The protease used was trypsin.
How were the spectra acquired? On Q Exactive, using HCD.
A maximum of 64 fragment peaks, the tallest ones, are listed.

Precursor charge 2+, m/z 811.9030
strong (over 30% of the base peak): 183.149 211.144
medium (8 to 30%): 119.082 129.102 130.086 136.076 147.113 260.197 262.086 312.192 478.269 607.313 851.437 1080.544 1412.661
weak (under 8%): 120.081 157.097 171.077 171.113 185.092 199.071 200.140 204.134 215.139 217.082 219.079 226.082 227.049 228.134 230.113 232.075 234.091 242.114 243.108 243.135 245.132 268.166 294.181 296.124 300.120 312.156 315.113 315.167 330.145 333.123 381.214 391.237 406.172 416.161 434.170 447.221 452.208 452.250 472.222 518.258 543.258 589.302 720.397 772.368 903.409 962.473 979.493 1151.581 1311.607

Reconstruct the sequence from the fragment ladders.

The precursor m/z of 811.9030 at charge 2+ translates to a neutral mass of 1621.791 Da.

Stepping through the y ions from the C-terminus, beginning from water plus a proton (19.018):
y1 147.113: +128.095 = K
y2 260.197: +113.084 = L/I
y3 391.237: +131.040 = M
y4 478.269: +87.032 = S
y5 607.313: +129.044 = E
y6 720.397: +113.084 = L/I
y7 851.437: +131.040 = M
y8 979.493: +128.056 = Q
y9 1080.544: +101.051 = T
y10 1151.581: +71.037 = A
y11 1311.607: +160.026 = C(+57.02)
y12 1412.661: +101.054 = T
What remains between the final y ion and the whole peptide (MH+)? 210.14 = a gap that may be L/I + P (this step gives no order)

b series read N-terminus first; origin at a proton (1.007):
b2 211.144: +210.137 = a gap that may be L/I + P (this step gives no order)
b3 312.192: +101.048 = T
b4 472.222: +160.030 = C(+57.02)
b5 543.258: +71.036 = A
b7 772.368: +229.110 = a gap that may be Q + T (this step gives no order)
b8 903.409: +131.041 = M

These steps get as far as <210.137>TC(cam)ATQMLESMLK, leaving the gaps open. I and L are not distinguished.

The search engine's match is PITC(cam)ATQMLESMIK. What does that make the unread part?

Gap 210.137 -> PI (210.137)
Calculated mass 1621.788 Da; observed 1621.791 Da.

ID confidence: 0.99
Fragment assignments: 183.149 a2, 211.144 b2, 312.192 b3, 147.113 y1, 478.269 y4, 129.102 y1-H2O, 262.086 internal TC(cam), 260.197 y2, 1080.544 y9, 1412.661 y12, 130.086 y1-NH3, 851.437 y7, 607.313 y5, 215.139 internal IT, 294.181 b3-H2O, 1151.581 y10, 333.123 internal TC(cam)A, 720.397 y6, 472.222 b4, 217.082 internal ES, 232.075 internal C(cam)A, 979.493 y8, 391.237 y3, 1311.607 y11, 772.368 b7, 903.409 b8, 199.071 internal ES-H2O, 543.258 b5, 315.113 internal TC(cam)A-H2O, 219.079 internal SM, 243.135 internal LE, 234.091 internal TC(cam)-CO, 230.113 internal TQ, 434.170 internal TC(cam)AT, 245.132 internal ML, 962.473 y8-NH3, 589.302 y5-H2O